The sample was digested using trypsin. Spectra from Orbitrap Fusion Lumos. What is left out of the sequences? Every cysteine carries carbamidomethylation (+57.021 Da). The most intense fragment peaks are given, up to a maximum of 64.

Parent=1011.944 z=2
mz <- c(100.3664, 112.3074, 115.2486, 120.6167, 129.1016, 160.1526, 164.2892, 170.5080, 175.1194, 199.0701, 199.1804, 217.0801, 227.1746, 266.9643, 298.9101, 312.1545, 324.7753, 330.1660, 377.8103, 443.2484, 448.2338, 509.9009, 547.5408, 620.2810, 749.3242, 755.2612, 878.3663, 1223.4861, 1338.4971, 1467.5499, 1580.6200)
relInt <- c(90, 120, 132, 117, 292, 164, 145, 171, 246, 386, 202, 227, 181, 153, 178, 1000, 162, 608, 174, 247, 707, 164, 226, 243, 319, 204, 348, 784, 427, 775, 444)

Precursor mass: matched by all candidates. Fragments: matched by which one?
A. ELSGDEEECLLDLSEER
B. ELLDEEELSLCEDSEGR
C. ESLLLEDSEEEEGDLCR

C (ESLLLEDSEEEEGDLCR). The counts of b and y ions that match are 2 for A, 1 for B and 12 for C.

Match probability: 99%
Ions assigned:
y1	175.1194
b2-H2O	199.0701
internal LL-CO	199.1804
b2	217.0801
internal LL	227.1746
b3-H2O	312.1545
b3	330.1660
b4	443.2484
y3	448.2338
y5	620.2810
y6	749.3242
y7	878.3663
y10	1223.4861
y11	1338.4971
y12	1467.5499
y13	1580.6200